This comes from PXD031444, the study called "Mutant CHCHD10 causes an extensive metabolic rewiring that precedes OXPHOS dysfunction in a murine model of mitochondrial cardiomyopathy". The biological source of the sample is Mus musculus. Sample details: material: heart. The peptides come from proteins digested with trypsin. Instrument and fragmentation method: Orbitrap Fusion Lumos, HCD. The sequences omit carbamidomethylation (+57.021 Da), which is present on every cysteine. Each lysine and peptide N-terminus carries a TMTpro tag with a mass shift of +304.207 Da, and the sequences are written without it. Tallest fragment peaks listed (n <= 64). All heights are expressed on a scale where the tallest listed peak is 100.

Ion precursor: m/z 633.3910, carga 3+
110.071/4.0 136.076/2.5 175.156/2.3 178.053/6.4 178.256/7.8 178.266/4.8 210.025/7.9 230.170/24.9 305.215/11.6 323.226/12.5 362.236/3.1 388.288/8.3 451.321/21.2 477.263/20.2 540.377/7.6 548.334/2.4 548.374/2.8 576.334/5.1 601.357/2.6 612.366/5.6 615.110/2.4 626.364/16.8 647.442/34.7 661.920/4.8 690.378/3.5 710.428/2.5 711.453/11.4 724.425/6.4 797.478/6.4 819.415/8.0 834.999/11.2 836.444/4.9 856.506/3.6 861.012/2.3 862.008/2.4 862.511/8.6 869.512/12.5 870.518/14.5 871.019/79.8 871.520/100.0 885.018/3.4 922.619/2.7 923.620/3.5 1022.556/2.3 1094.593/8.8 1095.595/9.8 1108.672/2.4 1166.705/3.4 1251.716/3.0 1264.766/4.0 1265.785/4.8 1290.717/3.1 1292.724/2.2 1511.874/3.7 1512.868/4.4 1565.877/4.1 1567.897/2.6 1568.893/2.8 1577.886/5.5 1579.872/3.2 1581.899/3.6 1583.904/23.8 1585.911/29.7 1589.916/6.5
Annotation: 451.321 is y1+ +K; 647.442 is y3+ +PV; 540.377 is y4++ +K; 661.920 is y7++ +GGE; 711.453 is y8++ +V; 362.236 is b1+ +G; 477.263 is b2+ +D; 576.334 is b3+ +V; 690.378 is b5+ +GG; 819.415 is b6+ +E; 1251.716 is b7+ +K; 626.364 is b7++; 724.425 is b9++ +PV; 548.334 is a3+; 305.215 is whole tag
First choice: GDVGGEKPVK
Confidence: 99%
Modifications: only the fixed ones | Elemental formula: C66[13C]21H147N15[15N]6O24 | Explained intensity: 25% | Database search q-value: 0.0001 | Protein match: Synemin (Synm, Q70IV5) | Taxon: Mus musculus | Neutral mass: 1897.151 Da | Stretches of unproven order: P8-V9